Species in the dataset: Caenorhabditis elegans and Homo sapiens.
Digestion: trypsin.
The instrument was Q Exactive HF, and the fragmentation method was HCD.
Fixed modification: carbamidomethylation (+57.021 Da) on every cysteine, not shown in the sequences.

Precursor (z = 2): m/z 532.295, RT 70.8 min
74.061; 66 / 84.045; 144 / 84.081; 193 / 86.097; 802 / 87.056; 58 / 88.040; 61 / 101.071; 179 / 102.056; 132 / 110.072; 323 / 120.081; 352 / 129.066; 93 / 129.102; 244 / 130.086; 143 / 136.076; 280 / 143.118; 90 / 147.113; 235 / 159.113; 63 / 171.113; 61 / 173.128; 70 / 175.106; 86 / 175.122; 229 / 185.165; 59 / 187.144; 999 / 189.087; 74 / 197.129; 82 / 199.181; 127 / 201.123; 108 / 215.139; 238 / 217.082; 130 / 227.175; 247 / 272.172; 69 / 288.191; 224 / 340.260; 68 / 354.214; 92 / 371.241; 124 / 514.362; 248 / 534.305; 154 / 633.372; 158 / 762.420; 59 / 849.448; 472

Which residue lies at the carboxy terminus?
Arginine, symbol R.

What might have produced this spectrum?
TLSEVYPVR
ID confidence: confident, 99%

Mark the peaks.
a2 (187.144), immonium L/I (86.097), y7 (849.448), immonium Y (136.076), b2 (215.139), y1 (175.122), y5 (633.372), y4 (534.305), immonium E-H2O (84.045), immonium E (102.056), int SE (217.082), y3 (371.241), int LS (201.123), y3-NH3 (354.214), b2-H2O (197.129), int SE-CO (189.087), int LS-CO (173.128), a1 (74.061), y6 (762.420)